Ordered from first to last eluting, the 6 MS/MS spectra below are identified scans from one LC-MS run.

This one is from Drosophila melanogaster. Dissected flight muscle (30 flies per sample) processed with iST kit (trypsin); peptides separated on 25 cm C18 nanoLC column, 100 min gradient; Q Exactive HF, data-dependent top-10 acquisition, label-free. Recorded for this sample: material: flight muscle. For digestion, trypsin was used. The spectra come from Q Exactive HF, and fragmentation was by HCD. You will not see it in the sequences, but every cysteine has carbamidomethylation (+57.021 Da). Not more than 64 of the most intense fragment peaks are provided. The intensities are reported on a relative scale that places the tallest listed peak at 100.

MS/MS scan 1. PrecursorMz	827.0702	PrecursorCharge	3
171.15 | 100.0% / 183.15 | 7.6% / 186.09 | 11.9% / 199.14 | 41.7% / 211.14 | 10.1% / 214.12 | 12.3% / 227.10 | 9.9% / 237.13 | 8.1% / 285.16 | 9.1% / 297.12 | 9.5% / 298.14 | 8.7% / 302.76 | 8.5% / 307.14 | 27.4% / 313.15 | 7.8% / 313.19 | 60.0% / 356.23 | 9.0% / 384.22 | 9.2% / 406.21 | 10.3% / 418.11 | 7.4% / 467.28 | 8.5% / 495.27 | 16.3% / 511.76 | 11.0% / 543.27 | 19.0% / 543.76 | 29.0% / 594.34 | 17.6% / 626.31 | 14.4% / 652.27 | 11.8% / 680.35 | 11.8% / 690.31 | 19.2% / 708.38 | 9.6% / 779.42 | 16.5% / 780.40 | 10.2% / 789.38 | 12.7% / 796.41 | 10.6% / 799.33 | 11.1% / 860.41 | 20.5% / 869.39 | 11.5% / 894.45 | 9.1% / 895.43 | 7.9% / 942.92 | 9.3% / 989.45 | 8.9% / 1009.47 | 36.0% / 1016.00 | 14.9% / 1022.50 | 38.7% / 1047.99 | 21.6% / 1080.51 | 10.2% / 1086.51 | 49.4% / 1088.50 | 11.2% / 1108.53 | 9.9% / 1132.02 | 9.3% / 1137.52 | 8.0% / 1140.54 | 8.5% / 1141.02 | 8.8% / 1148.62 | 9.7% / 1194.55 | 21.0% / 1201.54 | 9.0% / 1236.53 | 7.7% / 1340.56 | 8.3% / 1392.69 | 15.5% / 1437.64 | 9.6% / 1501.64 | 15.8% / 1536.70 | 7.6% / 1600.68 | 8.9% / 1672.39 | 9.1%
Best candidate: VVNAPIFHVNADDPEAVM[+15.9949]HVCK selected as M+1 - 99%
Molecular formula: C108H168N30O33S2 | Measured neutral mass: 2478.189 Da (M+1 peak)
Fragment annotation:
171.15,a2
313.19,b3
1086.51,y9
199.14,b2
1022.50,y9-CH4SO
543.76,y9++
307.14,y2
1047.99,y18++
860.41,y7
690.31,y5
543.27,y4
594.34,PIFHV internal
495.27,PIFH internal
1501.64,y13
1392.69,b13
626.31,y5-CH4SO
789.38,y6
214.12,VN internal
186.09,NA internal
869.39,y15++
511.76,y9-CH4SO++
796.41,y7-CH4SO
406.21,y3
211.14,PI internal
1108.53,y20-CH4SO++
227.10,PE internal
708.38,PIFHVN internal
1437.64,y13-CH4SO
942.92,y16++
1132.02,y20-NH3++
384.22,b4
285.16,VNA internal
356.23,a4
1201.54,y10
989.45,y8
298.14,PEA internal
1140.54,y20++
237.13,HV internal
183.15,PI-CO internal

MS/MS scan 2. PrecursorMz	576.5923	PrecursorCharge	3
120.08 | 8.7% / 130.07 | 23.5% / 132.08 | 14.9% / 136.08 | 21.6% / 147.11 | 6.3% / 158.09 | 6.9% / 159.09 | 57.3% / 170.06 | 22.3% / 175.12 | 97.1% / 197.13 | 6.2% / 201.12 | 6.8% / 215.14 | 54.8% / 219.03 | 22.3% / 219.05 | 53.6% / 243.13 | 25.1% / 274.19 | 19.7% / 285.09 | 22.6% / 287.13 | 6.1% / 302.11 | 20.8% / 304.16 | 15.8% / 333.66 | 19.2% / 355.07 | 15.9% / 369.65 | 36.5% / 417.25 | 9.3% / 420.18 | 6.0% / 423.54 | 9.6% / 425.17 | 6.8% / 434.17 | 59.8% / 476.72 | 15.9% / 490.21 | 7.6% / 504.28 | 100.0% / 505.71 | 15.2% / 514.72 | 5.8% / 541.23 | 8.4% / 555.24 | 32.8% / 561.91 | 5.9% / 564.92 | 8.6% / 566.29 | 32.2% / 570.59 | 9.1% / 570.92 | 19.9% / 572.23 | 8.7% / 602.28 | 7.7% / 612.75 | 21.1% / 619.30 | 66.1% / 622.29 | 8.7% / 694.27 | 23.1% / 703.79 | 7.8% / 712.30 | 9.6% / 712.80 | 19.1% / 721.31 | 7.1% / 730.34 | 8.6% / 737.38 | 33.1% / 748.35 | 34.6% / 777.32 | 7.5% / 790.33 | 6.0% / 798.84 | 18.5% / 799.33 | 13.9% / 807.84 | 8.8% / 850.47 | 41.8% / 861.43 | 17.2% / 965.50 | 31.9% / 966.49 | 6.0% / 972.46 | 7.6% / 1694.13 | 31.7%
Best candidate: LEQTLDELEDSLER with a calcium ion in place of two protons (+37.947 Da) (unlocalised) - 90%
Measured neutral mass: 1726.755 Da
Fragment annotation:
504.28,y4
175.12,y1
619.30,y5
215.14,a2
748.35,y6
243.13,b2
798.84,y13-H2O++
861.43,y7
304.16,y2
799.33,y13-NH3++
417.25,y3
570.59,precursor-H2O+++
807.84,y13++
572.23,y9++
730.34,y6-H2O
602.28,y5-NH3
972.46,y8-H2O
158.09,y1-NH3
287.13,y2-NH3

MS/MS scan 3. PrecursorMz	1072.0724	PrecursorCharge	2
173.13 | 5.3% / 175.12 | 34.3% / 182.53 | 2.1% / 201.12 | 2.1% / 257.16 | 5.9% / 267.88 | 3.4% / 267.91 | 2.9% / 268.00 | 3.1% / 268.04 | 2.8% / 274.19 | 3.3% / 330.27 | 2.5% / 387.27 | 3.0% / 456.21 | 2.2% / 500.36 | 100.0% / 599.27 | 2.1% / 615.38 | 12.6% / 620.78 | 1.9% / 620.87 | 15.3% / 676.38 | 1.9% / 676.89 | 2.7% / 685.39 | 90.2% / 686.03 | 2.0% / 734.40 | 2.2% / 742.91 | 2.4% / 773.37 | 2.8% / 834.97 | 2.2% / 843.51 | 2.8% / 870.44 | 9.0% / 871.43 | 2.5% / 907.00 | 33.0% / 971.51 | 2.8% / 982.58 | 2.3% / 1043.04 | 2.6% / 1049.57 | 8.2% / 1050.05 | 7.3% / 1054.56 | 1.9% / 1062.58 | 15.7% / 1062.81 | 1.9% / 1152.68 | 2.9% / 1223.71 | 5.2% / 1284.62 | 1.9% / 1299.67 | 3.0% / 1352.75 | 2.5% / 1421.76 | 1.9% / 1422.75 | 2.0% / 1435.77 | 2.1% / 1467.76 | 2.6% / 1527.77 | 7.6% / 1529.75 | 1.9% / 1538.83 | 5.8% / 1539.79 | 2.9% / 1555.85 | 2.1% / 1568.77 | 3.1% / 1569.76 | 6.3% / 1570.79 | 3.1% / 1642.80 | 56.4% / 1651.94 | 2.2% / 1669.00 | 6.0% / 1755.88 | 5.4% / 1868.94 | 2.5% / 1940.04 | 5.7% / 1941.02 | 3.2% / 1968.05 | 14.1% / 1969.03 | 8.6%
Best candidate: VTEGSIADEAGLRVEDIIVR selected as M+1 - 99%
Molecular formula: C91H156N26O33 | Measured neutral mass: 2142.130 Da (M+1 peak)
Fragment annotation:
500.36,y4
685.39,y12++
1642.80,b16
175.12,y1
907.00,y17++
1062.58,precursor-H2O++
620.87,y11++
615.38,y5
1527.77,b15
257.16,y2-NH3
1538.83,y14-NH3
1755.88,b17
173.13,a2
1223.71,y11-NH3
274.19,y2
387.27,y3
1152.68,y10-NH3
773.37,b8
971.51,y18++
676.89,y12-H2O++ M+1
1352.75,y12-NH3
742.91,y13++
982.58,y8-NH3
456.21,b5-H2O
834.97,y15++
734.40,y13-NH3++
1555.85,y14
201.12,b2
676.38,y12-H2O++

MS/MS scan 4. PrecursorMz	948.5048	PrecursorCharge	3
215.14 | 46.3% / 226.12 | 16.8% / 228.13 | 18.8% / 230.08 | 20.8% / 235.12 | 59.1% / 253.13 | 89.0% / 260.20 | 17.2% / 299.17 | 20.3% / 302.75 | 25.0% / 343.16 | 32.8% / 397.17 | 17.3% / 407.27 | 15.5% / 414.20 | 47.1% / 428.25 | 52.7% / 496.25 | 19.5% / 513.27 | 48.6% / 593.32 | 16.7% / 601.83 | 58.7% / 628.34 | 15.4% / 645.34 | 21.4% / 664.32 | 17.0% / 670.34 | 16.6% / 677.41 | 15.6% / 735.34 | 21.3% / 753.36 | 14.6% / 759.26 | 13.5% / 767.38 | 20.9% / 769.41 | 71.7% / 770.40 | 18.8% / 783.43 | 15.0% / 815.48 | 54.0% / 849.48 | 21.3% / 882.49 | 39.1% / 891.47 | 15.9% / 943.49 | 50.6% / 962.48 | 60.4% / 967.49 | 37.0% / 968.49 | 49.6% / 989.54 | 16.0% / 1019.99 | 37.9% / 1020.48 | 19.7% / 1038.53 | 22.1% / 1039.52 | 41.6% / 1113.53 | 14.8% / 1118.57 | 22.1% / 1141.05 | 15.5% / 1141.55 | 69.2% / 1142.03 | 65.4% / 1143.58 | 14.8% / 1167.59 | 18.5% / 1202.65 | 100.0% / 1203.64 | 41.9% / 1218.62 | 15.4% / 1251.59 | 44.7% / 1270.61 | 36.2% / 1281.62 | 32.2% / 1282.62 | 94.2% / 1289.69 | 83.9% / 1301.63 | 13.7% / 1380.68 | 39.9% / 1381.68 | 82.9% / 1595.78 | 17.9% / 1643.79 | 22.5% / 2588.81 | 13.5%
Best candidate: VPAETSAIITDDGIGISPQQTAGNVFLK selected as M+1 - 90%
Molecular formula: C125H204N32O43 | Measured neutral mass: 2842.493 Da (M+1 peak)
Fragment annotation:
1202.65,y11
1289.69,y12
769.41,b8
601.83,y11++
882.49,b9
1270.61,b13
343.16,DGIG internal
645.34,y12++
849.48,y8
228.13,GIG internal
260.20,y2
593.32,y11-NH3++
677.41,y6
407.27,y3

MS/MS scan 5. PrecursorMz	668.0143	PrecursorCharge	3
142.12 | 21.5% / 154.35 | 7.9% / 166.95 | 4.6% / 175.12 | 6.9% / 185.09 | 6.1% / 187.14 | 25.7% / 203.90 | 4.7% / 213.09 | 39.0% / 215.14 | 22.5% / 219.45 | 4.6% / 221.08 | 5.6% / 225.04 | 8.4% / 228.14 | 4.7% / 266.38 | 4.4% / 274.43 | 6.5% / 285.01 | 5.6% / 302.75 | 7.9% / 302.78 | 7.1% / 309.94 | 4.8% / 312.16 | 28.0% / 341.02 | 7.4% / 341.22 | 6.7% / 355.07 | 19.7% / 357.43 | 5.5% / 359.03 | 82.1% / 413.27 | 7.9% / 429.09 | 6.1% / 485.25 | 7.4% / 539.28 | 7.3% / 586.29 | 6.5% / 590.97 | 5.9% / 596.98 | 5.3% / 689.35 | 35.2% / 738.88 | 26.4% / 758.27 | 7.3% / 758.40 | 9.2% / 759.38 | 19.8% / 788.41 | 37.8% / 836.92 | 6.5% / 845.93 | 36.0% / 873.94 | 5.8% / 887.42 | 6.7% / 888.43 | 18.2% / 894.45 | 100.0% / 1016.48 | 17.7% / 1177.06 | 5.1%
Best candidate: ITPDVVGAIVQEATTYFR and a sodium ion in place of a proton (+21.982 Da), position not fixed by the fragments - 90%
Measured neutral mass: 2001.021 Da
Fragment annotation:
894.45,y16++
213.09,PD internal
788.41,y14++
845.93,y15++
689.35,y12++
312.16,PDV internal
738.88,y13++
187.14,a2
215.14,b2
485.25,y3
539.28,PDVVGA internal
175.12,y1
341.22,IVQ internal
586.29,y4
836.92,y15-H2O++
185.09,PD-CO internal
228.14,VQ internal

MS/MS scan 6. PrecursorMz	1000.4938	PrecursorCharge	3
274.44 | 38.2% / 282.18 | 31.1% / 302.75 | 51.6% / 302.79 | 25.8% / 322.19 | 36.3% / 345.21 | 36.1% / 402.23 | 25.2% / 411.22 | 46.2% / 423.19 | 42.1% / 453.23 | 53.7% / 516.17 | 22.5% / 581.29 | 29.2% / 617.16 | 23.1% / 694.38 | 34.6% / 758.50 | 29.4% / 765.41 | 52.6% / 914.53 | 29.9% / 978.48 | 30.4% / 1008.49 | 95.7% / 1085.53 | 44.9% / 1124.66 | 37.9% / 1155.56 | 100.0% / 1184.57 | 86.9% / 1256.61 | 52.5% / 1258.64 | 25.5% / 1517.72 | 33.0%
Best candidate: VGDEITQINDVPALEM[+15.9949]TFNEALQMFR selected as M+2 - 90%
Molecular formula: C130H205N33O44S2 | Measured neutral mass: 2998.460 Da (M+2 peak)
Fragment annotation:
1155.56,y9
1008.49,y8
1184.57,b11
453.23,y3
765.41,y6
1256.61,y10
411.22,PALE internal
1085.53,b10
322.19,y2
694.38,y5
282.18,PAL internal
978.48,precursor-CH4SO+++
581.29,y4